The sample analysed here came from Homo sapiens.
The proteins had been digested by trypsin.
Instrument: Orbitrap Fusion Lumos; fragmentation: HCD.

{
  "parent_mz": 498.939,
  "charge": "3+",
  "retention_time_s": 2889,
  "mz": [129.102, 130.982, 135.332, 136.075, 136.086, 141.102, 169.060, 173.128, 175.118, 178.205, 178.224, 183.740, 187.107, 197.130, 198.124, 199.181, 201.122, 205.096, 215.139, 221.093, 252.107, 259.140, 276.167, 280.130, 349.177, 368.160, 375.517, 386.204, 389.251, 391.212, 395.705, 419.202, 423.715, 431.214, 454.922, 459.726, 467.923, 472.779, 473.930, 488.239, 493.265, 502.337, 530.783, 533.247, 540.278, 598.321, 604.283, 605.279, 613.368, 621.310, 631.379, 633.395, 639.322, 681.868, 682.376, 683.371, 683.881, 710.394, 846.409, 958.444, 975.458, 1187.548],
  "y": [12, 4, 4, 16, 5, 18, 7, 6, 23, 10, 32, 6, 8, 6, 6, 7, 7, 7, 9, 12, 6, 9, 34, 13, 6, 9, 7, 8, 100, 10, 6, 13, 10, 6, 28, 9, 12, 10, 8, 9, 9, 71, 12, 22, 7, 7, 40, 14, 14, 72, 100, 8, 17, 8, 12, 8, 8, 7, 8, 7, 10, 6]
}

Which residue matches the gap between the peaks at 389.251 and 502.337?
With a residue mass of 113.084, leucine or isoleucine (L/I) matches the gap of 113.086.

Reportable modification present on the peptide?
Yes, a diglycine remnant of ubiquitin on K7.

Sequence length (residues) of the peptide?
12 residues in total.

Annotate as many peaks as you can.
m/z 175.118: y1+ +R
m/z 276.167: y2+ +T
m/z 389.251: y3+ +L
m/z 502.337: y4+ +I
m/z 631.379: y5+ +E
m/z 472.779: y7++ +AK(gg)
m/z 598.321: y9++ +HN
m/z 683.371: y11++ +GL
m/z 259.140: y2-NH3+
m/z 613.368: y5-H2O+
m/z 169.060: b2-H2O+
m/z 419.202: b4-H2O+
m/z 533.247: b5-H2O+
m/z 604.283: b6-H2O+
m/z 846.409: b7-H2O+
m/z 423.715: b7-H2O++
m/z 975.458: b8-H2O+
m/z 488.239: b8-H2O++
m/z 493.265: p-NH3+++
m/z 197.130: internal LT-H2O
m/z 215.139: internal LT
m/z 252.107: internal HN

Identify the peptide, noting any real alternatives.
  EGLHNAK(gg)EILTR, probability 0.99

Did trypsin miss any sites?
There are none.

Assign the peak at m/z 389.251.
Identity of m/z 389.251: y3+ - the last 3 residues (LTR), charge 1+.